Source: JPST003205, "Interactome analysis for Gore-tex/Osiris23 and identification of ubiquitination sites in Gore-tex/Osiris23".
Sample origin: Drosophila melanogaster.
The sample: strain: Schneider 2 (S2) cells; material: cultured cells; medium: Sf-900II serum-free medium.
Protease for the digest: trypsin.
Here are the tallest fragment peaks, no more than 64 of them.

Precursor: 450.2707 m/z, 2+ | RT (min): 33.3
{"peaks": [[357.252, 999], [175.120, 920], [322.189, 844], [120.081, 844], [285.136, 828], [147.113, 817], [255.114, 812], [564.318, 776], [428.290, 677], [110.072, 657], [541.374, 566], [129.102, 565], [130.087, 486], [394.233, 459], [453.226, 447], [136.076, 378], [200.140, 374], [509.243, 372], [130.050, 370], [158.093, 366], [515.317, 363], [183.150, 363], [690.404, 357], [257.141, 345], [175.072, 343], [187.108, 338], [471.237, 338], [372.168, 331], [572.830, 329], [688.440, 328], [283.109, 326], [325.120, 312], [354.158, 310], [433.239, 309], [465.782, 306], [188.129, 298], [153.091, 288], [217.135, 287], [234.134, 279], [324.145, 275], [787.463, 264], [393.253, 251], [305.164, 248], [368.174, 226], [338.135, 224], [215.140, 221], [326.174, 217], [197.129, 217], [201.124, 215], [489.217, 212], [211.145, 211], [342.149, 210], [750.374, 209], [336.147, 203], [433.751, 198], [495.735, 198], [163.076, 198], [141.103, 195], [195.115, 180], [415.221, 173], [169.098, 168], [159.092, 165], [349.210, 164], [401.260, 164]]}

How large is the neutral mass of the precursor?
With 1.00728 as the proton mass, (m/z − 1.00728) × 2 = 898.527 Da.

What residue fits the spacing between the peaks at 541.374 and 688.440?
The residue matching the gap of 147.066 is phenylalanine (F), residue mass 147.068.

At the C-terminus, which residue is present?
Residue: lysine (K).

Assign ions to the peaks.
y1 147.113
y3 357.252
y4 428.290
y5 541.374
y6 688.440
y7²⁺ 393.253
y1-H2O 129.102
y1-NH3 130.087
b3-NH3 342.149
imm. F 120.081

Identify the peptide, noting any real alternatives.
NPFLAPIK, 99%